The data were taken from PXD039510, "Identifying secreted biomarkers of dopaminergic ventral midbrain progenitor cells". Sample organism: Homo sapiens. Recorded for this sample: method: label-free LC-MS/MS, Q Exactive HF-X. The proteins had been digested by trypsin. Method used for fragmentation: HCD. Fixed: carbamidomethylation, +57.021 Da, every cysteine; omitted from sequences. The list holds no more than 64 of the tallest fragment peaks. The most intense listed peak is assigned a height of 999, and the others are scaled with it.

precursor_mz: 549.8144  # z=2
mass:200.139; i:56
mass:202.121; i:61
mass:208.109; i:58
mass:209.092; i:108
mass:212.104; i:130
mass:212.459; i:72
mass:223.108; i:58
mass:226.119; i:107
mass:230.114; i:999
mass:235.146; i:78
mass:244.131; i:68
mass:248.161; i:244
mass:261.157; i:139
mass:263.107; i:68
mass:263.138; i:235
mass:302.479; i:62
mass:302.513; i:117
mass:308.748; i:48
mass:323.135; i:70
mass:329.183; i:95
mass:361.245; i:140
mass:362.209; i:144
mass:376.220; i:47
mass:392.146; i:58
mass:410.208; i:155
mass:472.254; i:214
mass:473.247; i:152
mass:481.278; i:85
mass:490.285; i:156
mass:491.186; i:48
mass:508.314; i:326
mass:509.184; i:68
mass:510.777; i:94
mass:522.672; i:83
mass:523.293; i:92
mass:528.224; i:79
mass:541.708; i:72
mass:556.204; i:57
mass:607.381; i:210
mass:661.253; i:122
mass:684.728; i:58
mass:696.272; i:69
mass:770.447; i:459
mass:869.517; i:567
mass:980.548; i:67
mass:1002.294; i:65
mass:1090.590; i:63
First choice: TQVYVFLTK - 0.99
Elemental formula: C53H83N11O14
Monoisotopic mass: 1097.6121 Da
Precursor error: +2.0 ppm
Share of listed intensity explained: 63%
Cleavages seen: 6 of 8
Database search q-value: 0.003
Organism: Homo sapiens
Measured neutral mass: 1097.614 Da
Peaks accounted for: 202.121 is a2, 212.104 is b2-H2O, 230.114 is b2, 235.146 is internal VY-CO, 248.161 is y2, 263.138 is internal VY, 329.183 is b3, 361.245 is y3, 362.209 is internal VYV, 410.208 is internal YVF, 490.285 is y8-H2O++, 508.314 is y4, 523.293 is internal YVFL, 607.381 is y5, 770.447 is y6, 869.517 is y7, 980.548 is y8-NH3